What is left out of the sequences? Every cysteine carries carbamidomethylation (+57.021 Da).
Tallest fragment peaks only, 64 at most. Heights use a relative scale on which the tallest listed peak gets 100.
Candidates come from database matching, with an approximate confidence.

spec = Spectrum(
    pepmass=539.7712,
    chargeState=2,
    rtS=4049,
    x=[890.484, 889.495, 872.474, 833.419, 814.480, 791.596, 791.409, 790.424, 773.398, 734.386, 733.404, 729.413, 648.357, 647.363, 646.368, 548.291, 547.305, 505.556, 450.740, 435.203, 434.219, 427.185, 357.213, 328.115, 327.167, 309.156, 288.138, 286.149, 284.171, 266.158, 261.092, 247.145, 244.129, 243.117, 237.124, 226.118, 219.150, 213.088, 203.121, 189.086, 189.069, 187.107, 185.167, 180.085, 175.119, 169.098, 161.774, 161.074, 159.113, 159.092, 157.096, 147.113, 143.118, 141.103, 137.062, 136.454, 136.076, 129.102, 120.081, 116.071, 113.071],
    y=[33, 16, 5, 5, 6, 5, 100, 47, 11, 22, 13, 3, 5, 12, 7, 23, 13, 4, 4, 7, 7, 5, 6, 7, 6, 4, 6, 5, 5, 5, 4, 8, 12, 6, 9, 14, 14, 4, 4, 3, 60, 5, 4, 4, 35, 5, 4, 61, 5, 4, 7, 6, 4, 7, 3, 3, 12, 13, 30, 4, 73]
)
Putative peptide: GMVGSVLMQ[Deamidated]R 65% or GMVGSVLMQR picked at isotope +1 5% or anything else 30%
Deamidation and a 13C precursor both add about 1 Da.
Ions assigned (first sequence): 175.119 (y(1)+) | 435.203 (y(3)+) | 548.291 (y(4)+) | 647.363 (y(5)+) | 734.386 (y(6)+) | 791.409 (y(7)+) | 890.484 (y(8)+) | 189.069 (b(2)+) | 288.138 (b(3)+) | 286.149 (y(2)-H2O+) | 773.398 (y(7)-H2O+) | 872.474 (y(8)-H2O+) | 161.074 (a(2)+) | 129.102 (int(VG-CO)) | 157.096 (int(VG)) | 159.113 (int(SV-CO)) | 169.098 (int(SV-H2O)) | 187.107 (int(SV)) | 226.118 (int(VGS-H2O)) | 244.129 (int(VGS)) | 261.092 (int(MQ[Deamidated])) | 357.213 (int(GSVL))

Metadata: The biological material was derived from Cupriavidus metallidurans CH34. Conditions of this sample: medium: Tris-buffered mineral salt medium with sodium gluconate. enzyme=trypsin. Fragmentation by HCD; spectra measured on Orbitrap Exploris 480.